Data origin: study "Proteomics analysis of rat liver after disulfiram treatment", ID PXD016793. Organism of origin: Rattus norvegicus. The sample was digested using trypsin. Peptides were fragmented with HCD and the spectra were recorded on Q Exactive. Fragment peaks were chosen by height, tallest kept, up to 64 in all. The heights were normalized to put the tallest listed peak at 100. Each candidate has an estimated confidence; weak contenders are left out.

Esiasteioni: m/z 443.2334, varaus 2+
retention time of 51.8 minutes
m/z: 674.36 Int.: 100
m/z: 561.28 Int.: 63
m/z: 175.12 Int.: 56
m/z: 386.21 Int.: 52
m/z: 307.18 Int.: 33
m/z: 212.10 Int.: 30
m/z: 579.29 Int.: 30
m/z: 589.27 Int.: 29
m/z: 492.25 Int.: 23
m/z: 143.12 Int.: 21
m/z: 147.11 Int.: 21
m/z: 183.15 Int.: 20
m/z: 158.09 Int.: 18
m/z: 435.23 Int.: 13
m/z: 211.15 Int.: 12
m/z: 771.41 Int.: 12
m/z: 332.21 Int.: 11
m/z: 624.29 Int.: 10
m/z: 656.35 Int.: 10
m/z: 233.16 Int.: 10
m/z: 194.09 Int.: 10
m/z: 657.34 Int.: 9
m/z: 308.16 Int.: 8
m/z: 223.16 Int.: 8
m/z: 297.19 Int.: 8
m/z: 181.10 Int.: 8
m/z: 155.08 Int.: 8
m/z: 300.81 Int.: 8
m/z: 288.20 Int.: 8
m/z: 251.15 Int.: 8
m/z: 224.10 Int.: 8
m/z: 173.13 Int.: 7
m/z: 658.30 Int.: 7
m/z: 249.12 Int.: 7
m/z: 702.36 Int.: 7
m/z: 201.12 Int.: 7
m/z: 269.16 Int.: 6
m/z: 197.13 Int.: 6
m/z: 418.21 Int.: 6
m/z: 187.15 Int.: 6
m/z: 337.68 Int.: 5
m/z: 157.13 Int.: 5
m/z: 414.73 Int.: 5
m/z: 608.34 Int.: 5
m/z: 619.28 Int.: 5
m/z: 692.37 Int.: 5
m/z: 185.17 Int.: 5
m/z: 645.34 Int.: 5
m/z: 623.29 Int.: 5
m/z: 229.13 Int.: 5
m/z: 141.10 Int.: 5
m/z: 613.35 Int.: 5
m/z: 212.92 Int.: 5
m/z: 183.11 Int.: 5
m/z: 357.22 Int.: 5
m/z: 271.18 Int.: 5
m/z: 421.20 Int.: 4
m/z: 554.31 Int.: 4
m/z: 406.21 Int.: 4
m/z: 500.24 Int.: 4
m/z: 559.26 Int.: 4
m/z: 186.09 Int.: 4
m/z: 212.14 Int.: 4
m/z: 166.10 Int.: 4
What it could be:
1) GGPLS(-h2o)GPYR (confidence 0.90)
Formula: C40H60N12O11
Calculated mass: 884.4505 Da
Mass error: +2.0 ppm
Explained intensity: 59%
Bonds covered: 6 of 8
Taxon: Rattus norvegicus
Neutral mass: 884.452 Da
Order taken from the database: P7-Y8
Assigned peaks: y1 at 175.12; y3 at 435.23; y4 at 492.25; y5 at 561.28; y6 at 674.36; y6^2 at 337.68; y7 at 771.41; y7^2 at 386.21; b3 at 212.10; y1-NH3 at 158.09; y3-NH3 at 418.21; y6-H2O at 656.35; y6-NH3 at 657.34; b3-H2O at 194.09; b4-H2O at 307.18; int GP at 155.08; int LS(-h2o) at 183.11; int PL-CO at 183.15; int PL at 211.15; int S(-h2o)GP at 224.10